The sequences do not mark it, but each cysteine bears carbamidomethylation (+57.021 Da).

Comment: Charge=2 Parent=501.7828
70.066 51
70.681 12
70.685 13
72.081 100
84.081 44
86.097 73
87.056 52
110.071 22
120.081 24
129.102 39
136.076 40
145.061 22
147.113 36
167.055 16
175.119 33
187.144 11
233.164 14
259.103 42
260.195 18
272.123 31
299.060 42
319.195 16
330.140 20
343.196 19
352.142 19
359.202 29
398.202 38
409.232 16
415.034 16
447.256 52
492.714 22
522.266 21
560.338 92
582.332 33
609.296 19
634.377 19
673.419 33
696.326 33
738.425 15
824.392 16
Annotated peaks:
147.113,y1
319.195,y3
447.256,y5
560.338,y6
673.419,y7
145.061,b2
259.103,b3
330.140,b4
129.102,y1-H2O
343.196,int(LGAT)
84.081,imm K-NH3
86.097,imm L/I
87.056,imm N
Top hit: SGNALLGATAK [very high]
Elemental formula: C42H75N13O15 | Cleavages seen: 7 of 10 | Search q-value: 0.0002 | Species: Flavobacterium johnsoniae | Residues whose order the peaks leave open: S1-G2, G7-A8, T9-A10

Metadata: The origin of the sample is Flavobacterium johnsoniae. Sample conditions: strain: CJ1827 (streptomycin-resistant derivative of ATCC 17061); material: cell lysate; medium: Casitone Yeast Extract (CYE); extract: anti-GFP co-immunoprecipitation after DSSO cross-linking. Digestion: trypsin. The spectra were recorded on Q Exactive Plus. Fragment m/z values are singly charged equivalents where a charge could be assigned, and as recorded otherwise.